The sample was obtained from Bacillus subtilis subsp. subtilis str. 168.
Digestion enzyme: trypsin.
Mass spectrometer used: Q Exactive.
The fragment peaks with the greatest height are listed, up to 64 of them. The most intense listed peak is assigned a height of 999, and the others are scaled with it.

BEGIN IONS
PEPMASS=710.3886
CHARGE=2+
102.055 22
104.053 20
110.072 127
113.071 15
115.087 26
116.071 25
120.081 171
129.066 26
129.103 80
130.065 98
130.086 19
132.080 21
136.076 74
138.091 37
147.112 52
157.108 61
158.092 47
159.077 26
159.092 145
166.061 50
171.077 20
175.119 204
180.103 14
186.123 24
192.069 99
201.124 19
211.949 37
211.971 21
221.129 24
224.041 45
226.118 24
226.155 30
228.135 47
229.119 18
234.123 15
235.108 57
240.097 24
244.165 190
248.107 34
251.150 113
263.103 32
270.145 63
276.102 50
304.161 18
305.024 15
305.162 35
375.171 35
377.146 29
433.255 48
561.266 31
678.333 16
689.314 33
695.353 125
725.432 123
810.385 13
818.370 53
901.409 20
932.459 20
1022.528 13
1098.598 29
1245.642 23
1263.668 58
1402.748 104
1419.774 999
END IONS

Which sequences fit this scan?
RGAIVIDNTSAFR - 0.99

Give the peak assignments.
imm F 120.081; y1-H2O 157.108; y1-NH3 158.092; y1 175.119; y2-NH3 305.162; y6-NH3 678.333; y6 695.353; b7 725.432; y7 810.385; y9 1022.528; b11 1098.598; b12 1245.642; y12 1263.668; p 1419.774

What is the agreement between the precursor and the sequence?
From the calculated m/z, 710.3888, an error of -0.3 ppm follows.

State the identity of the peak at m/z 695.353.
The peak at m/z 695.353 is the ion y6, which here means the last 6 residues (NTSAFR), charge 1+.

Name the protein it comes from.
Aspartate-semialdehyde dehydrogenase (asd, Q04797), residues 89 to 101.